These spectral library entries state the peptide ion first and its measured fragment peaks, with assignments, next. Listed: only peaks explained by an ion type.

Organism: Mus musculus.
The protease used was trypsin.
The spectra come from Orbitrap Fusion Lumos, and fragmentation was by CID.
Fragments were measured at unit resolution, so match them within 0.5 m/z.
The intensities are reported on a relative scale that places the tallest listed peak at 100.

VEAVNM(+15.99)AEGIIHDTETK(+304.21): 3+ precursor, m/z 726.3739
300.10   8 = b3
451.12   11 = y1
517.71   24 = y6^2
552.27   19 = y2
574.25   12 = y7^2
593.56   12 = y13^3
626.54   6 = y14^3
630.78   5 = y8^2
650.39   38 = y15^3 or y9-H2O^2
659.16   22 = y9^2
681.47   13 = y3
759.41   29 = y11^2
782.31   6 = y4
813.49   11 = b15^2
832.96   15 = y12^2
860.24   5 = b8
864.16   6 = b16^2
880.98   9 = y13-H2O^2
889.97   100 = y13^2
939.51   22 = y14^2
966.02   6 = y15-H2O^2
974.83   34 = y15^2
Probability: 99%